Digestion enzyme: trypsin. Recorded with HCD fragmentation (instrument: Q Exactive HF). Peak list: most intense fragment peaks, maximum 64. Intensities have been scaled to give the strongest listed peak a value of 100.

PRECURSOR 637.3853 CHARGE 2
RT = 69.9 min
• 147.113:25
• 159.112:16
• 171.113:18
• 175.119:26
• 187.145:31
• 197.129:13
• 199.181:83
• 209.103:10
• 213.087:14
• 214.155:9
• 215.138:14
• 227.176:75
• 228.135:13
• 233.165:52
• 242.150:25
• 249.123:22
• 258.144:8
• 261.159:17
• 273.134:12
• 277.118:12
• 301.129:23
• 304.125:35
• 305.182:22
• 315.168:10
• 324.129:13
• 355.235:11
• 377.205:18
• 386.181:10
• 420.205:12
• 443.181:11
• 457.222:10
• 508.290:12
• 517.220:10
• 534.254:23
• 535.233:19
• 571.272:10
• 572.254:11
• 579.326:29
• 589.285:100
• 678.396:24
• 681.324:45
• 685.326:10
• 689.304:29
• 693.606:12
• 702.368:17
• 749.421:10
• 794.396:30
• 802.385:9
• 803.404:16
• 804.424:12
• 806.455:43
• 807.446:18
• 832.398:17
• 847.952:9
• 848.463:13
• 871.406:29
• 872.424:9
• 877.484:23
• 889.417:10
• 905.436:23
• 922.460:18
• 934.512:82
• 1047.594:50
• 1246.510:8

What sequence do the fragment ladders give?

The precursor ion (m/z 637.3853, charge 2+) has a neutral mass of 1272.756 Da.

y-ion series, C-terminus onward, starting at 19.018 (water plus a proton):
y1 175.119: +156.101 = R
y(n) 508.290: +333.171 = an unassigned stretch
y(n) 579.326: +71.036 = A
y(n) 678.396: +99.070 = V
y(n) 806.455: +128.059 = a mass that would fit Q, or A + G
y(n) 877.484: +71.029 = A
y(n) 934.512: +57.028 = G
y(n) 1047.594: +113.082 = L/I
Subtracting the last y ion from MH+: 226.17 = possibly L/I + L/I

Result: [gap 226.17]LGA[gap 128.059]VA[gap 333.171]R, incomplete where a mass is shown. L = Leu or Ile.

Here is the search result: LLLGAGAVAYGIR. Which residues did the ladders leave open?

LL weighs 226.168, for the gap of 226.17.
GA weighs 128.059, for the gap of 128.059.
YGI weighs 333.169, for the gap of 333.171.
Calculated mass 1272.755 Da; observed 1272.756 Da.

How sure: 0.99
Annotation:
* 175.119 = y1
* 199.181 = a2
* 227.176 = b2
* 228.135 = GAV internal
* 242.150 = LGA internal
* 355.235 = LLGA internal
* 508.290 = y4
* 579.326 = y5
* 678.396 = y6
* 806.455 = y8
* 877.484 = y9
* 934.512 = y10
* 1047.594 = y11
Probably co-isolated: HYFSPGLSVQLFNDGTK (3+), giving y1 147.113, b2 301.129, y3 305.182, y5 534.254, b4 535.233, y6 681.324, b6 689.304, b7 802.385, b8 889.417, y8 922.460